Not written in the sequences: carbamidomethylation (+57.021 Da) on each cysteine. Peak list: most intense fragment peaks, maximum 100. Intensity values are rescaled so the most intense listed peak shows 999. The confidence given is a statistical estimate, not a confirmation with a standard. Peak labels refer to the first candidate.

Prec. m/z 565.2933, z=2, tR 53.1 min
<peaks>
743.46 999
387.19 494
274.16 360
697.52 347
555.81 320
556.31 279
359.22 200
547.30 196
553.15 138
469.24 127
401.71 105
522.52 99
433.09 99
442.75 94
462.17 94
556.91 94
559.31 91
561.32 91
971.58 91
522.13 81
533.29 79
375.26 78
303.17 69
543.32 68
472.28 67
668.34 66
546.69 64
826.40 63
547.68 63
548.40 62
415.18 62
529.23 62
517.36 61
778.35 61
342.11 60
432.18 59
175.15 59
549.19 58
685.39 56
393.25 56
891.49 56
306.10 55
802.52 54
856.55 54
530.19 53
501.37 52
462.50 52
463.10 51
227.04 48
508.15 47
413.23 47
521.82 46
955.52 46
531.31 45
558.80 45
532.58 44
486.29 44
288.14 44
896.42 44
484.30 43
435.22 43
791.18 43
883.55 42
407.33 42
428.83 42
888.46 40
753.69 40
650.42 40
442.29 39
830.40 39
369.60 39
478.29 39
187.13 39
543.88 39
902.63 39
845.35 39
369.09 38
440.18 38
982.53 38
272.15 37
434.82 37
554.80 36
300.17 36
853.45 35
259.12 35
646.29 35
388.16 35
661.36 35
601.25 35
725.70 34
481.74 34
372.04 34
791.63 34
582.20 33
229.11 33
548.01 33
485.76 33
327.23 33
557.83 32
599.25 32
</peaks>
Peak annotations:
y1 175.15
y3 375.26
y4 462.17
y5 533.29
y7 743.46
y8 856.55
y9 971.58
y10(2+) 522.13
b3 274.16
b4 387.19
b5 484.30
b7 668.34
b9 826.40
b10 955.52
b7-H2O 650.42
a4 359.22
prec-H2O(2+) 555.81
b4 M+1 388.16
ID: SADLPLASAER
How sure: 99%
Molecular formula: C47H80N14O18
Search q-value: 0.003
Protein match: Protein kinase domain-containing protein (AB1Y20_016213, A0AB34IFG2)
Position in protein: 192-202
Taxon: Prymnesium parvum
Measured neutral mass: 1128.572 Da
Residues whose order the peaks leave open: none

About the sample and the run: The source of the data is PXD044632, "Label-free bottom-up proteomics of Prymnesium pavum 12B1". Derived from Prymnesium parvum. The sample: strain: 12B1; material: lyophilized cell pellet; extract: tryptic peptides (urea/SDS lysate). Peptides were generated by digestion with trypsin. Run on Orbitrap Fusion, fragmented with CID. Expect fragment mass errors of up to 0.5 m/z.